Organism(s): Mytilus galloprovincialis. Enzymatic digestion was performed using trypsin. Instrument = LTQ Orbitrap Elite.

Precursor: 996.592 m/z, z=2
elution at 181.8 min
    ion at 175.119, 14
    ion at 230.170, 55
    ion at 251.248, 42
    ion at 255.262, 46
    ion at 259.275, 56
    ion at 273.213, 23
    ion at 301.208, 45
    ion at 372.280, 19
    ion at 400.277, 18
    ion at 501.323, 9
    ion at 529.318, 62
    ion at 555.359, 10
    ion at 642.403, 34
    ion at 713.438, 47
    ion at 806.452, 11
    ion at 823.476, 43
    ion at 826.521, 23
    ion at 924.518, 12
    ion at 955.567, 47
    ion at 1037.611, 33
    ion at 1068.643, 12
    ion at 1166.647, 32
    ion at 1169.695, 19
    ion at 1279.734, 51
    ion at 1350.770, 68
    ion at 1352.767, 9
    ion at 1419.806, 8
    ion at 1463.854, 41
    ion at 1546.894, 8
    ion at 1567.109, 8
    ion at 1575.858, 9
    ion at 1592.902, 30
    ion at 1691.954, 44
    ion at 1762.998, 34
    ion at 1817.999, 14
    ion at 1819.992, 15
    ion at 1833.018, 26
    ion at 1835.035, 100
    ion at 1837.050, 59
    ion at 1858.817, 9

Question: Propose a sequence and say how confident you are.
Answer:
* [+229.1629]-AVELALEITPNGPVALR, 99%

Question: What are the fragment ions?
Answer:
  175.119 y1
  230.170 cleaved tag
  273.213 a1
  301.208 b1
  372.280 a2
  400.277 b2
  501.323 a3
  529.318 b3
  555.359 y5
  642.403 b4
  713.438 b5
  806.452 y8-NH3
  823.476 y8
  826.521 b6
  924.518 y9
  955.567 b7
  1037.611 y10
  1068.643 b8
  1166.647 y11
  1169.695 b9
  1279.734 y12
  1350.770 y13
  1419.806 b12-H2O
  1463.854 y14
  1575.858 y15-NH3
  1592.902 y15
  1691.954 y16

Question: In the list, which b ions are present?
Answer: b1, b2, b3, b4, b5, b6, b7, b8 and b9.

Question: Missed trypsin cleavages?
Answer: None were missed.

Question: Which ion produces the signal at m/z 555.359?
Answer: The peak at m/z 555.359 is the ion y5, which here means the last 5 residues (PVALR), charge 1+.